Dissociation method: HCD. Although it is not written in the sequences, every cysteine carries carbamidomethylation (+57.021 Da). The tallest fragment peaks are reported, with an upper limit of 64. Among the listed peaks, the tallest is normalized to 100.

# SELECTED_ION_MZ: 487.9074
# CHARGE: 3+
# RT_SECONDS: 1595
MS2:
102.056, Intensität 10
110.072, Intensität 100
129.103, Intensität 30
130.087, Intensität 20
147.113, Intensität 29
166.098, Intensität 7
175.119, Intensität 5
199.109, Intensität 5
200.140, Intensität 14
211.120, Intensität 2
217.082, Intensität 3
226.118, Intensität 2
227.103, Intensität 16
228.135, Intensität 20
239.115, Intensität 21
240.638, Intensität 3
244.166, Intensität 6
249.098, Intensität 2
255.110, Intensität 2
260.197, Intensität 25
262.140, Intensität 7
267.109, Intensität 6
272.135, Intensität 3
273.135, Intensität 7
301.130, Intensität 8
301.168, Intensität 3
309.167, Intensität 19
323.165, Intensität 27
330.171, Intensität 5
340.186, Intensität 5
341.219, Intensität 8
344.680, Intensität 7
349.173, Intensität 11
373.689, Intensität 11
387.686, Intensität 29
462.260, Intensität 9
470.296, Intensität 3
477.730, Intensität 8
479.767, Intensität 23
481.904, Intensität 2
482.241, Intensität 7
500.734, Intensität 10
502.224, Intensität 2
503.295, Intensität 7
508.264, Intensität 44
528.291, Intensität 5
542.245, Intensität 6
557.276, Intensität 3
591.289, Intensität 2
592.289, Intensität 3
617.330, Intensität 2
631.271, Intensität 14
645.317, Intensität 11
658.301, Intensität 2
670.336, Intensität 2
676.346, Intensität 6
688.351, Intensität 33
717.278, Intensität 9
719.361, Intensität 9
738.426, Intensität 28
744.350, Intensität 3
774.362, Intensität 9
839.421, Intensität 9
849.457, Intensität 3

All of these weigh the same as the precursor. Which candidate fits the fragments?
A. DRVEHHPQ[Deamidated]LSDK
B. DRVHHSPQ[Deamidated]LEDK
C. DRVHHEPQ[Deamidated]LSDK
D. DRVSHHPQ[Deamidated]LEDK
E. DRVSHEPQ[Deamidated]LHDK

DRVHHEPQ[Deamidated]LSDK (C). Series b and y, matched ions: 13 for A, 8 for B, 16 for C, 4 for D and 4 for E.

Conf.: 99%
Ions assigned: imm(E) 102.056; imm(H) 110.072; y1-H2O 129.103; y1-NH3 130.087; y1 147.113; EP-CO internal 199.109; EP internal 227.103; HE-CO internal 239.115; HE-H2O internal 249.098; b2-NH3 255.110; y2 262.140; HE internal 267.109; b2 272.135; b5(2+) 323.165; PQ[Deamidated]L internal 340.186; y6(2+) 344.680; y3 349.173; b6(2+) 387.686; y4 462.260; y8(2+) 477.730; prec-H2O(3+) 481.904; b8(2+) 500.734; b4 508.264; PQ[Deamidated]LSD internal 542.245; b9(2+) 557.276; a5 617.330; b5 645.317; b11(2+) 658.301; y6-H2O 670.336; y6 688.351; b6 774.362